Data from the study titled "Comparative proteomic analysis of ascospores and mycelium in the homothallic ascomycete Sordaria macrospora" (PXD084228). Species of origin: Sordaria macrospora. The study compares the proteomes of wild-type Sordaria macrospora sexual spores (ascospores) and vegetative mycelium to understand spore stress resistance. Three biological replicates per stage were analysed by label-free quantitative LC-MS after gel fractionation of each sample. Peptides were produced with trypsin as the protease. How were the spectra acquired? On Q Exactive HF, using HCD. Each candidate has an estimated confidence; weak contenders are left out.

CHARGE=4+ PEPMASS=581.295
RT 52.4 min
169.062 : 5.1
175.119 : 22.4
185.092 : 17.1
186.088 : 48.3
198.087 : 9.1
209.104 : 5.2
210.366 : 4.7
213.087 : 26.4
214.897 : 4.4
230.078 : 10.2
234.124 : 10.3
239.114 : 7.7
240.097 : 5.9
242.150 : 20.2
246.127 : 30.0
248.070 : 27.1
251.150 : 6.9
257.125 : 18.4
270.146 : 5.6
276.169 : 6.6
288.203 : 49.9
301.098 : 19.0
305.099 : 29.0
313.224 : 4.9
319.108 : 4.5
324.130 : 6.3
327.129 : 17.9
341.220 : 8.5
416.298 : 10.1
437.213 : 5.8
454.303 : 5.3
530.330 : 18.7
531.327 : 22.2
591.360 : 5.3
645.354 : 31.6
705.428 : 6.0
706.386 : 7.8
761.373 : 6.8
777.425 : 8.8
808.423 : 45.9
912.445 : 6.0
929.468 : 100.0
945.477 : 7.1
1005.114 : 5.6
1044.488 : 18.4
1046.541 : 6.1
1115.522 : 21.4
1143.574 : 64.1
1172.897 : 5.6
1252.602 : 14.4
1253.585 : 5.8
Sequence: NAASC[+57.0215]LAGLVLHADPADDDRLK
Match confidence: probable
Competing matches: nothing close
Modifications: carbamidomethylation on C5 | Elemental formula: C97H160N30O34S | Share of listed intensity explained: 43% | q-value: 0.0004 | Species: Sordaria macrospora | Neutral mass: 2321.151 Da | Order not shown by the fragments: N1-A2, S4-L11, P15-A16, R20-K22
Marked peaks:
* 169.062 = b_2-NH3
* 186.088 = b_2
* 239.114 = b_3-H2O
* 240.097 = b_3-NH3
* 242.150 = LAG internal
* 257.125 = b_3
* 301.098 = ASC[+57.0215]-H2O internal
* 319.108 = ASC[+57.0215] internal
* 324.130 = HAD internal
* 327.129 = b_4-NH3
* 341.220 = AGLV internal
* 416.298 = y_3
* 437.213 = LHAD internal
* 531.327 = y_4
* 761.373 = y_6
* 912.445 = y_8-NH3
* 929.468 = y_8
* 1044.488 = y_9
* 1115.522 = y_10
* 1252.602 = y_11